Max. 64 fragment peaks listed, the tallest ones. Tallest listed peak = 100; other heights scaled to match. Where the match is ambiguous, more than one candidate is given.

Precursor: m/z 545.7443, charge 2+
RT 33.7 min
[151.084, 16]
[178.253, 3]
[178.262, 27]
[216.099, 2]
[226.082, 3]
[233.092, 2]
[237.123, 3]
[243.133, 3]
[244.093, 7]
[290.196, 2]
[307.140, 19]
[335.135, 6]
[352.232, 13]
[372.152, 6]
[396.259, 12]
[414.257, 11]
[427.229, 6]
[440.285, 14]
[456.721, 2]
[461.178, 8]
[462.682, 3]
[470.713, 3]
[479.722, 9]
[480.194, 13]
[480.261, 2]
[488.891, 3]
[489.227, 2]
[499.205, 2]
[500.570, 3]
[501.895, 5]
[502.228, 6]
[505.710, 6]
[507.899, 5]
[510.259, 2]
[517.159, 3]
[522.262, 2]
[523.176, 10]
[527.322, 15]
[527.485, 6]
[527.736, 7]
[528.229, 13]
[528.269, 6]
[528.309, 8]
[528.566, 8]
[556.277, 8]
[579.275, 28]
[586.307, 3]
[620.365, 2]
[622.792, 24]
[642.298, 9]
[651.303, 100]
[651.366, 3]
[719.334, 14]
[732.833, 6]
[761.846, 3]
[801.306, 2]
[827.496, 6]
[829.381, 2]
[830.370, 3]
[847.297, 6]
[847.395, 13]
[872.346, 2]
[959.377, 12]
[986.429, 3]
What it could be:
1. NEQYEHASI (confident, 99%)
Chemical formula: C46H67N13O18; Calculated mass: 1089.4727 Da; Share of listed intensity explained: 18%; Cleavages seen: 7 of 8; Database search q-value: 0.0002; Protein match: Caprin-1 (CAPRIN1, Q14444); Position in protein: 204-212; Organism: Homo sapiens
Peak assignments: 216.099: a2; 226.082: b2-18; 244.093: b2; 372.152: b3; 427.229: y4; 479.722: y8-18^2; 480.194: b8^2; 556.277: y5; 719.334: y6; 801.306: b6; 829.381: y7-18; 830.370: y7-17; 847.395: y7; 872.346: b7; 959.377: b8

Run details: Species sampled: Homo sapiens. Sample details: material: brain tumor tissue; clinical group: medulloblastoma; extract: HLA class I immunoprecipitation (W6/32). No enzymatic digestion preceded the measurement of these peptides. Instrument: Orbitrap Fusion Lumos (fragmentation by CID).